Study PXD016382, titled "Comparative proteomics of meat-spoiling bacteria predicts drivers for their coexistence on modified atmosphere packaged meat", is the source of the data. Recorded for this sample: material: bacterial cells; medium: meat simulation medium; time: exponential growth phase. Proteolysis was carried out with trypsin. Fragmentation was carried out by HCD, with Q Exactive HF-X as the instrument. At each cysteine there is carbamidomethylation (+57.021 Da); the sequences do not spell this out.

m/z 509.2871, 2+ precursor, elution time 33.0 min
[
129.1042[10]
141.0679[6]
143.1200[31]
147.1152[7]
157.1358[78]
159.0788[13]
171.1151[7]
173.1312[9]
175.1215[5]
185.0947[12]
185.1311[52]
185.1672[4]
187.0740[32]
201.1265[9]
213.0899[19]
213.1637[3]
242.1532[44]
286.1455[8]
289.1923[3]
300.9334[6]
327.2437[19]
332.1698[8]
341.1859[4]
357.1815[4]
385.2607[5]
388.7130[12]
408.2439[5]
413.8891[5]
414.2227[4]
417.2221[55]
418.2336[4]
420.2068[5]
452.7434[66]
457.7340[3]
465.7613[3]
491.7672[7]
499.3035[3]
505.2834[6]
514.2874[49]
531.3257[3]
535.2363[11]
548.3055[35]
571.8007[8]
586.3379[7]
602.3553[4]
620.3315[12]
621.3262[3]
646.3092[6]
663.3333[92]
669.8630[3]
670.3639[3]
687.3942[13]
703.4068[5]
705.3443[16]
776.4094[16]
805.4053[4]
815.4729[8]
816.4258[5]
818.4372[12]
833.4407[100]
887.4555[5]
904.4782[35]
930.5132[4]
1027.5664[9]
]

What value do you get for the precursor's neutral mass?
The m/z less the proton mass (1.00728), all multiplied by 2, is 1016.560 Da.

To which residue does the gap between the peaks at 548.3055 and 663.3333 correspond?
Between the peaks lies a gap of 115.0278, matching aspartate (D), for which the residue mass is 115.0269.

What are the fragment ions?
147.1152,y1
548.3055,y4
663.3333,y5
332.1698,y5(2+)
388.7130,y6(2+)
833.4407,y7
417.2221,y7(2+)
904.4782,y8
452.7434,y8(2+)
185.1311,b2
242.1532,b3
129.1042,y1-H2O
646.3092,y5-NH3
887.4555,y8-NH3
157.1358,a2
143.1200,int. GI-CO
171.1151,int. GI
357.1815,int. AGID

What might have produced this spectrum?
LAGIDMNRK
P(correct): 99%
Apparently also in the isolation window: GEVPDPDKTSNPIR/3 at m/z 508.93, with y1 175.1215, b2 187.0740, b3 286.1455, y3 385.2607, y4 499.3035, y5 586.3379, y8 930.5132, y9 1027.5664